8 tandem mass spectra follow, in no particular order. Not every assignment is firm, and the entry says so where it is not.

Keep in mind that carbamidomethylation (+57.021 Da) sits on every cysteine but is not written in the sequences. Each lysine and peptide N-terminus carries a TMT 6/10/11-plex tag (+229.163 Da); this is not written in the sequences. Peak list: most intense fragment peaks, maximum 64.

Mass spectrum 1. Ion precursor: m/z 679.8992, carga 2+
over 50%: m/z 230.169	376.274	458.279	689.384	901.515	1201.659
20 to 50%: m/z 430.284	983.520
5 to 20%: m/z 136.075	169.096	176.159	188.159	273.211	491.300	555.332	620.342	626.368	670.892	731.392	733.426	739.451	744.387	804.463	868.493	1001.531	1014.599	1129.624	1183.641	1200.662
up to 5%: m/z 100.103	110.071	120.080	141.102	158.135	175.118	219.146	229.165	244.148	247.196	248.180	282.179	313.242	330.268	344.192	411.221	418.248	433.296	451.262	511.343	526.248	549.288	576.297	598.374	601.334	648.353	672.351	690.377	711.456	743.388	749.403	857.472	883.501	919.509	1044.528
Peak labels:
y(1)	376.27
y(2)	491.30
y(3)	620.34
y(4)	733.43
y(5)	804.46
y(6)	901.52
y(6)^2	451.26
y(7)	1014.60
b(2)	458.28
b(3)	555.33
b(4)	626.37
b(5)	739.45
b(6)	868.49
b(7)	983.52
y(6)-H2O	883.50
a(2)	430.28
a(4)	598.37
a(5)	711.46
parent-H2O^2	670.89
internal-PA-CO	141.10
internal-PA	169.10
internal-LPA	282.18
internal-PALE	411.22
internal-PALED	526.25
whole tag	230.17
Top candidate: DLPALEDK
Confidence: 0.99
Modified residues: only the fixed ones
Error: -1.5 ppm
Protein's organism: Nematostella vectensis

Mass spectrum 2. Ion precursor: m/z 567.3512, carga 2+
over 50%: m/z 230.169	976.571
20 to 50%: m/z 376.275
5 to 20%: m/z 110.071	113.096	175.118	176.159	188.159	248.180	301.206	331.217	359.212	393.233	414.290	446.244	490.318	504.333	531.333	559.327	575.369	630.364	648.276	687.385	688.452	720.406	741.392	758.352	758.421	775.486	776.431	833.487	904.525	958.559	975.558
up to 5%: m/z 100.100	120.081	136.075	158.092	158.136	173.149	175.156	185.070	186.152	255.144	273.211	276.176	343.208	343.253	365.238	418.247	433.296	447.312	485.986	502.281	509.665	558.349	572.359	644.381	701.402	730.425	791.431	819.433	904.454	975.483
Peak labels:
y(1)	376.28
y(2)	433.30
y(6)	775.49
b(1)	359.21
b(5)	701.40
b(6)	758.42
a(1)	331.22
a(6)	730.43
parent-H2O^2	558.35
whole tag	230.17
Top candidate: EAASLGK
Confidence: 0.50
Could also be: ALTEGGK (0.15)
More than one sequence is compatible with the scan.

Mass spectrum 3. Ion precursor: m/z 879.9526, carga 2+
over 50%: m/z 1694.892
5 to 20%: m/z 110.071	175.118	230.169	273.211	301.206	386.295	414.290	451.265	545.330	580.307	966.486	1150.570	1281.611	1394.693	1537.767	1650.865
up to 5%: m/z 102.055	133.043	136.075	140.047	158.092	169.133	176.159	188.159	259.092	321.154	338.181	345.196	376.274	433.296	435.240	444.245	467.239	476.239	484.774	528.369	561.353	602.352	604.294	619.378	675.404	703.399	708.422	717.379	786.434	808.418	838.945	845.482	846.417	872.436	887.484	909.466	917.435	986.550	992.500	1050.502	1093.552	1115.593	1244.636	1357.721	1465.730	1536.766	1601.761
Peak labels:
y(1)	175.12
y(2)	338.18
y(3)	451.27
y(4)	580.31
y(6)	808.42
y(7)	909.47
b(1)	301.21
b(2)	414.29
b(3)	545.33
b(4)	602.35
b(5)	703.40
y(1)-NH3	158.09
y(2)-NH3	321.15
y(8)-CH4SO	992.50
y(9)-CH4SO	1093.55
y(10)-CH4SO	1150.57
y(11)-CH4SO	1281.61
y(12)-CH4SO	1394.69
b(6)-CH4SO	786.43
b(7)-CH4SO	887.48
b(8)-CH4SO	986.55
b(9)-CH4SO	1115.59
b(10)-CH4SO	1244.64
b(11)-CH4SO	1357.72
a(1)	273.21
a(2)	386.30
a(5)	675.40
imm E	102.06
imm Y	136.08
whole tag	230.17
Top candidate: AIMGTM(ox)TVEEIYR
Confidence: 0.99
Modified residues: oxidation on M6
Error: +0.7 ppm
Protein's organism: Nematostella vectensis

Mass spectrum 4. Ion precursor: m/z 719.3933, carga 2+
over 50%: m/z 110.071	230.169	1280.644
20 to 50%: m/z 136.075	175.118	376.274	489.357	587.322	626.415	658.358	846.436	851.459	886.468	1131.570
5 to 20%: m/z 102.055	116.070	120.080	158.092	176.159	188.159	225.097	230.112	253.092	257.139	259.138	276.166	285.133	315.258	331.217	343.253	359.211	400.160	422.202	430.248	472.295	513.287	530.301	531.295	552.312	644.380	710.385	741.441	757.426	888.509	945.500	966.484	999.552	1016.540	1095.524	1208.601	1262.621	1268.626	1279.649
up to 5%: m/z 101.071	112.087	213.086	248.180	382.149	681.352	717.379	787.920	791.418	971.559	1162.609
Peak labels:
y(1)	175.12
y(2)	276.17
y(4)	552.31
y(5)	681.35
y(7)	851.46
y(8)	966.48
y(9)	1095.52
b(1)	343.25
b(2)	472.30
b(3)	587.32
b(4)	658.36
b(5)	757.43
b(6)	886.47
b(7)	999.55
b(8)	1162.61
y(1)-NH3	158.09
y(2)-NH3	259.14
y(3)-NH3	422.20
a(1)	315.26
a(7)	971.56
parent-H2O^2	710.39
imm E	102.06
imm R-NH3	112.09
imm Y	136.08
whole tag	230.17
Top candidate: LEDAVELYTR
Confidence: 0.99
Modified residues: only the fixed ones
Error: +0.5 ppm
Protein's organism: Nematostella vectensis

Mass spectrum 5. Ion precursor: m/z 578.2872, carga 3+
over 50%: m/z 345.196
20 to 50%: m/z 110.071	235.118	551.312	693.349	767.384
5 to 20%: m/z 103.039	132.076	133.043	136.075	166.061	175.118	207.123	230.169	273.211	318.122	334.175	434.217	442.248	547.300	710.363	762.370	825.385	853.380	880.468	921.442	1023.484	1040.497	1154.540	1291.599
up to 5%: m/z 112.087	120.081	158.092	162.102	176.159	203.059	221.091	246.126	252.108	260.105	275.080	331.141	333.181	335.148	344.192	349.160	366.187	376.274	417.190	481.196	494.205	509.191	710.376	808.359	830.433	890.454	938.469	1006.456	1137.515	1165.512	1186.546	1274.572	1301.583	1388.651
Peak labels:
y(1)	175.12
y(2)	335.15
y(3)	434.22
y(4)	547.30
y(5)	710.36
y(6)	767.38
y(7)	880.47
y(8)	1040.50
y(9)	1154.54
y(10)	1291.60
y(11)	1388.65
b(1)	345.20
b(2)	442.25
b(4)	693.35
b(5)	853.38
b(7)	1023.48
b(8)	1186.55
y(1)-NH3	158.09
y(2)-NH3	318.12
y(3)-NH3	417.19
y(9)-NH3	1137.52
y(10)-NH3	1274.57
b(7)-NH3	1006.46
a(3)	551.31
a(5)	825.39
internal-PH-CO	207.12
internal-GY	221.09
internal-PH	235.12
internal-HN	252.11
internal-VC	260.11
internal-NC	275.08
internal-CLG	331.14
internal-LGY	334.18
internal-PHN	349.16
internal-CLGY	494.21
internal-PHNC	509.19
imm H	110.07
imm R-NH3	112.09
imm C(cam)	133.04
imm Y	136.08
whole tag	230.17
Top candidate: DPHNCLGYIVCR
Confidence: 0.99
Modified residues: only the fixed ones
Error: +0.6 ppm
Protein's organism: Nematostella vectensis

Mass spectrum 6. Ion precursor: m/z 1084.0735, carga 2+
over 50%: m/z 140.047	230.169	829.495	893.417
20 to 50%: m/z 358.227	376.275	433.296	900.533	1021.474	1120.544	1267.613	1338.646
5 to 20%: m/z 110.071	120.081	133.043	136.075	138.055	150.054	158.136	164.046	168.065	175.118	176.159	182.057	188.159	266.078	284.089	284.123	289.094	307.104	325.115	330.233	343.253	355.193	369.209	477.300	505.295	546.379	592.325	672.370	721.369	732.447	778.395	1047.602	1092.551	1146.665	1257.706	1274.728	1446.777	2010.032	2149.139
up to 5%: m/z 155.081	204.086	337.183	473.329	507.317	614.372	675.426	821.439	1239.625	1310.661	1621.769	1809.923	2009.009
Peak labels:
y(1)	376.28
y(2)	433.30
y(3)	546.38
y(4)	675.43
y(5)	732.45
y(6)	829.50
y(7)	900.53
y(8)	1047.60
y(9)	1146.67
y(10)	1274.73
y(12)	1446.78
y(15)	1809.92
b(1)	358.23
b(2)	505.30
b(3)	592.33
b(4)	721.37
b(5)	778.40
b(6)	893.42
b(7)	1021.47
b(8)	1120.54
b(9)	1267.61
b(10)	1338.65
b(13)	1621.77
y(10)-NH3	1257.71
a(1)	330.23
a(2)	477.30
a(8)	1092.55
a(9)	1239.63
a(10)	1310.66
internal-PG	155.08
internal-PGE	284.12
imm F	120.08
whole tag	230.17
Top candidate: QFSEGDQVFAPGELGK
Confidence: 0.99
Modified residues: only the fixed ones
Error: -1.8 ppm
Protein's organism: Nematostella vectensis

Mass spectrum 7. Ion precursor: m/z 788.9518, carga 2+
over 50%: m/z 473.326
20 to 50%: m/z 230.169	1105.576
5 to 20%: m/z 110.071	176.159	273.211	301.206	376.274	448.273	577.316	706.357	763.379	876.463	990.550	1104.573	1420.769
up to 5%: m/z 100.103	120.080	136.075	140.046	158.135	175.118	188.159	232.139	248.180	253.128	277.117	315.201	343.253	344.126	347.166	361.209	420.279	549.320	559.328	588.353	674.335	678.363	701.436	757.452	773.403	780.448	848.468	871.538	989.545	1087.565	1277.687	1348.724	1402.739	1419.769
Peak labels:
y(1)	376.27
y(2)	473.33
y(3)	588.35
y(4)	701.44
y(6)	871.54
b(1)	301.21
b(2)	448.27
b(3)	577.32
b(4)	706.36
b(5)	763.38
b(6)	876.46
b(7)	989.55
b(8)	1104.57
a(1)	273.21
a(2)	420.28
a(3)	549.32
a(4)	678.36
a(6)	848.47
internal-FE	277.12
imm F	120.08
whole tag	230.17
Top candidate: AFEEGLLDPK
Confidence: 0.99
Modified residues: only the fixed ones
Error: -1.5 ppm
Protein's organism: Nematostella vectensis

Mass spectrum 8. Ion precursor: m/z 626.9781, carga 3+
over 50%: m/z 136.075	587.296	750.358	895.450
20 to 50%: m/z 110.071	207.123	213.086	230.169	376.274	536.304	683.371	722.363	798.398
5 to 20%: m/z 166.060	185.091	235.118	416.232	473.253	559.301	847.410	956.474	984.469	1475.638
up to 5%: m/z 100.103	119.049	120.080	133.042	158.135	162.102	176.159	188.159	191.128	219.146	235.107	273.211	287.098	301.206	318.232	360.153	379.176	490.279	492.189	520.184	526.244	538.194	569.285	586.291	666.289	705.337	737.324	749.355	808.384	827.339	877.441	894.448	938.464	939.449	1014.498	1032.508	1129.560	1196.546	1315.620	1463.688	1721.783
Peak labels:
y(1)	376.27
y(2)	536.30
y(3)	683.37
y(4)	798.40
y(5)	895.45
y(6)	1032.51
y(7)	1129.56
y(10)	1463.69
b(1)	301.21
b(2)	416.23
b(3)	473.25
b(4)	587.30
b(5)	750.36
b(6)	847.41
b(7)	984.47
b(9)	1196.55
y(5)-H2O	877.44
y(6)-H2O	1014.50
b(4)-H2O	569.29
a(1)	273.21
a(4)	559.30
a(5)	722.36
a(7)	956.47
internal-PD-CO	185.09
internal-PH-CO	207.12
internal-PD	213.09
internal-PH	235.12
internal-DGN	287.10
internal-PDF	360.15
internal-PDFC	520.18
imm H	110.07
imm F	120.08
imm C(cam)	133.04
imm Y	136.08
whole tag	230.17
Top candidate: ADGNYPHPDFCK
Confidence: 0.99
Modified residues: only the fixed ones
Error: -0.6 ppm
Protein's organism: Nematostella vectensis

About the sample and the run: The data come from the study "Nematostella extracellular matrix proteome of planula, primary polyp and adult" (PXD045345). Derived from Nematostella vectensis. The study defines the extracellular matrix proteome (matrisome) of the sea anemone Nematostella vectensis and how it changes across life stages. Decellularized mesoglea from planula larvae (3 dpf), primary polyps (10 dpf) and adults was analysed in biological triplicates by TMT9plex quantitative proteomics with high pH fractionation. Enzymatic digestion was performed using trypsin. The peptides were measured on Q Exactive.